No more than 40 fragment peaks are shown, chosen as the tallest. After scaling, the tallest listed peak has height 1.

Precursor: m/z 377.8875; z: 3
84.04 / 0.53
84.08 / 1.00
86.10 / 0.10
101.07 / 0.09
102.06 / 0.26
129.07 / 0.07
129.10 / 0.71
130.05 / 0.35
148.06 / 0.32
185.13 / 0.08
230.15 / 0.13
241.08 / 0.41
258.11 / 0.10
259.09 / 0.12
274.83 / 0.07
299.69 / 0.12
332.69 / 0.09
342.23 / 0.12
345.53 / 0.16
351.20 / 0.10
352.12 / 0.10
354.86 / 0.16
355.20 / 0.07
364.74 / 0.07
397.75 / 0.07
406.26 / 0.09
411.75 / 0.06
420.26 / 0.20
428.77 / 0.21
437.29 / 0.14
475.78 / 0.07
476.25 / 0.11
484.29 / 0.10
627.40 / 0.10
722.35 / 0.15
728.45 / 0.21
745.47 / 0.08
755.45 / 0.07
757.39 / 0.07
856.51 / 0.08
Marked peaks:
- 148.06: y1 +E
- 230.15: b2 +KT
- 364.74: b6 2+
- 428.77: b7 2+ +Q
- 130.05: y1-H2O
- 258.11: y2-H2O
- 259.09: y2-NH3
- 757.39: y6-NH3
- 299.69: b5-NH3 2+
- 420.26: b7-NH3 2+
- 484.29: b8-NH3 2+
- 84.04: Imm-E-H2O
- 84.08: Imm-K-NH3
- 86.10: Imm-L/I
- 101.07: Imm-Q
- 102.06: Imm-E
Match: KTKTRLQQE
P(correct): 99%
Modifications: none | Calculated mass: 1130.6408 Da | Precursor mass error: -0.1 ppm | Source protein: Myosin-9 (MYH9, P35579) | Position in protein: 1413-1421 | Precursor neutral mass: 1130.641 Da

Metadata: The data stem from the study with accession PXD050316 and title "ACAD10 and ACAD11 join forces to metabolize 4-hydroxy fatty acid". The sample material stems from Homo sapiens. Proteolytic enzyme: Glu-C. Instrument: Orbitrap Fusion Lumos, HCD.